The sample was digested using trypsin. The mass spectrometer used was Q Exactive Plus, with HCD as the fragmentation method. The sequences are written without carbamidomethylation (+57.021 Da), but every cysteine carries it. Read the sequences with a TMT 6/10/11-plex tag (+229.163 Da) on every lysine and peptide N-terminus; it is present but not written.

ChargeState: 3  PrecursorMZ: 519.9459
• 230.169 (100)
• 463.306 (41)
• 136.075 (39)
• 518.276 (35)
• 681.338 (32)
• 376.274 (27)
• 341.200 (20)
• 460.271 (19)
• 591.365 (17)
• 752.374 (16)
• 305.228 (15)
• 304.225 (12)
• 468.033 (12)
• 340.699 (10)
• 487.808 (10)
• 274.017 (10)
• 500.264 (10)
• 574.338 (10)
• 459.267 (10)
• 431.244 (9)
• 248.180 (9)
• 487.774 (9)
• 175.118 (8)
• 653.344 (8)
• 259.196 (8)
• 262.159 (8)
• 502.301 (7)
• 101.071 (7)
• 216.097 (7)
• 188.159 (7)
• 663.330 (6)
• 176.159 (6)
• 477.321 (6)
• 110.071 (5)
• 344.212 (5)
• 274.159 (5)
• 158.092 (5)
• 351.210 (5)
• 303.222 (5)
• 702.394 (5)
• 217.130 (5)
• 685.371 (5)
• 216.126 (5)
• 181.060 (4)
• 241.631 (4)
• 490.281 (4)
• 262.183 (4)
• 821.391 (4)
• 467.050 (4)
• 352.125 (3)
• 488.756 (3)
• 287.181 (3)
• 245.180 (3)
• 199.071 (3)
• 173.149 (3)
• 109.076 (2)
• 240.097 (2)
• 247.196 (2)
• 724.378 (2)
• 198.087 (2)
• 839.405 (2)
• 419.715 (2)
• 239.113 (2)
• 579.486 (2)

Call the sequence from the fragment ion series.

Precursor m/z = 519.9459, charge = 3+, neutral mass = 1556.816 Da.

y-ion ladder, read starting at the C-terminus, from H2O plus a proton (19.018):
y1 376.274: +357.256 = K(+229.16)
y2 463.306: +87.032 = S
y3 591.365: +128.059 = Q
Step from the last y ion to MH+: 966.46 = an unassigned stretch

The b series is read from the N-terminus and starts from a proton (1.007):
b1 344.212: +343.205 = N with the terminal +229.16
b2 431.244: +87.032 = S
b3 518.276: +87.032 = S
b4 681.338: +163.062 = Y
b5 752.374: +71.036 = A
b6 839.405: +87.031 = S

Between the cleavages of b 839.405 and y 591.365, by the precursor mass: 128.06 = Q

The matched peptide is NSSYASQQSK, calculated mass 1556.820 Da.

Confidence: high, 99%
What each peak is: y1 (376.274), y2 (463.306), y3 (591.365), b1 (344.212), b2 (431.244), b3 (518.276), b4 (681.338), b5 (752.374), b6 (839.405), y3-NH3 (574.338), y3-H2O++ (287.181), y4-NH3 (702.394), y4-H2O++ (351.210), b3-H2O (500.264), b4-H2O (663.330), b6-H2O (821.391), a3 (490.281), a4 (653.344), a5 (724.378), int(SQ-H2O) (198.087), int(SQ) (216.097), immonium Q (101.071), immonium Y (136.075), whole tag (230.169)